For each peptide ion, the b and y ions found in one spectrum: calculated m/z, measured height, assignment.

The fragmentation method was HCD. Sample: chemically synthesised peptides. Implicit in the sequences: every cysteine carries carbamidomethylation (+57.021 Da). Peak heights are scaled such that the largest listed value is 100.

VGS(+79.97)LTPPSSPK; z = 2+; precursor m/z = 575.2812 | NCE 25
147.113	2	y(1)
157.097	3	b(2)
244.166	7	y(2)
324.096	4	b(3)
331.198	3	y(3)
515.282	5	y(5)
538.227	8	b(5)
612.335	100	y(6)
713.383	30	y(7)
826.467	5	y(8)
993.465	3	y(9)
1050.487	6	y(10)

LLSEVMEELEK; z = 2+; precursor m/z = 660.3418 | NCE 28
147.113	3	y(1)
227.175	34	b(2)
276.155	2	y(2)
314.207	6	b(3)
389.239	3	y(3)
439.220	1	y(7)^2
443.250	4	b(4)
518.282	5	y(4)
542.318	3	b(5)
547.258	2	y(9)^2
603.800	2	y(10)^2
647.325	9	y(5)
778.365	29	y(6)
877.434	24	y(7)
1006.476	12	y(8)
1093.508	100	y(9)
1206.592	8	y(10)

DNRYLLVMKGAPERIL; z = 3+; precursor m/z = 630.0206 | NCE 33
132.102	15	y(1)
230.077	5	b(2)
245.186	3	y(2)
314.195	7	y(5)^2
331.666	4	b(5)^2
386.178	4	b(3)
388.208	6	b(6)^2
401.287	7	y(3)
437.743	1	b(7)^2
442.272	18	y(8)^2
507.792	7	y(9)^2
530.330	2	y(4)
549.242	4	b(4)
557.326	3	y(10)^2
567.310	1	b(9)^2
595.821	10	b(10)^2
613.868	1	y(11)^2
627.382	50	y(5)
631.340	7	b(11)^2
662.326	18	b(5)
698.420	14	y(6)
755.441	100	y(7)
775.410	43	b(6)
822.438	3	b(14)^2
874.478	36	b(7)
883.536	24	y(8)
1005.519	21	b(8)
1014.576	12	y(9)
1113.645	2	y(10)

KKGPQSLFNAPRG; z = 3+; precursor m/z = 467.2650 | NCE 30
129.102	22	b(2)^2
165.100	2	y(3)^2
200.619	1	y(4)^2
232.140	1	y(2)
257.197	4	b(2)
257.640	2	y(5)^2
313.685	4	b(6)^2
329.193	34	y(3)
331.174	9	y(6)^2
370.227	10	b(7)^2
387.716	2	y(7)^2
400.230	41	y(4)
443.761	5	b(8)^2
500.782	4	b(9)^2
514.273	100	y(5)
536.301	2	b(10)^2
539.330	10	b(5)
543.788	3	y(10)^2
572.299	1	y(11)^2
626.362	10	b(6)
636.346	5	y(12)^2
661.342	73	y(6)
739.446	11	b(7)
774.426	7	y(7)
861.458	7	y(8)
886.515	2	b(8)

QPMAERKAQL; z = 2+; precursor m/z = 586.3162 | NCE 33
260.160	9	y(2)
408.240	7	y(7)^2
456.740	25	b(8)^2
459.293	8	y(4)
473.761	11	y(8)^2
520.769	86	b(9)^2
522.287	28	y(9)^2
615.394	26	y(5)
713.340	17	b(6)
744.436	26	y(6)
815.473	42	y(7)
946.514	100	y(8)
1043.567	8	y(9)

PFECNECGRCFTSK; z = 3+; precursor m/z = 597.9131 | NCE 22
245.128	33	b(2)
709.784	17	y(11)^2
774.305	100	y(12)^2
847.840	67	y(13)^2

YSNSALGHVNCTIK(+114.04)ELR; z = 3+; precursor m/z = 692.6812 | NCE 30
175.119	55	y(1)
251.103	84	b(2)
288.203	51	y(2)
417.246	34	y(3)
659.383	83	y(4)
692.362	47	y(10)^2
720.872	51	y(11)^2
772.468	30	y(5)
777.414	57	y(12)^2
812.933	77	y(13)^2
856.449	99	y(14)^2
873.515	31	y(6)
913.471	87	y(15)^2
956.987	100	y(16)^2
1033.546	32	y(7)
1147.589	87	y(8)
1246.657	40	y(9)
1440.738	16	y(11)

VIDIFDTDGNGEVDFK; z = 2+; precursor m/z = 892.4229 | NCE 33
147.113	10	y(1)
213.160	26	b(2)
294.181	19	y(2)
328.187	100	b(3)
409.208	11	y(3)
441.271	7	b(4)
508.277	12	y(4)
637.319	3	y(5)
694.341	12	y(6)
703.366	1	b(6)
808.384	4	y(7)
865.405	20	y(8)
980.432	11	y(9)
1081.480	20	y(10)
1196.507	23	y(11)
1343.575	29	y(12)
1456.659	5	y(13)
1571.686	10	y(14)

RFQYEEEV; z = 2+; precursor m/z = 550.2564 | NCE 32
118.086	45	y(1)
247.129	4	y(2)
304.177	7	b(2)
362.674	2	b(5)^2
432.235	38	b(3)
595.299	39	b(4)
724.341	73	b(5)
853.384	100	b(6)
982.427	70	b(7)

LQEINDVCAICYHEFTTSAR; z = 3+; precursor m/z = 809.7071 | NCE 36
175.119	18	y(1)
242.150	100	b(2)
246.156	5	y(2)
333.188	12	y(3)
371.193	51	b(3)
434.236	13	y(4)
474.730	13	y(8)^2
484.277	2	b(4)
535.283	23	y(5)
556.262	4	y(9)^2
636.277	17	y(10)^2
682.352	45	y(6)
692.819	9	y(11)^2
728.338	11	y(12)^2
808.353	20	y(13)^2
808.863	15	b(13)^2
811.394	49	y(7)
857.887	7	y(14)^2
915.401	2	y(15)^2
948.453	54	y(8)
972.445	5	b(8)
1093.486	3	y(18)^2
1111.517	36	y(9)
1271.547	75	y(10)
1384.631	29	y(11)
1455.669	22	y(12)
1615.699	23	y(13)
1616.720	19	b(13)
1714.768	3	y(14)
1829.795	1	y(15)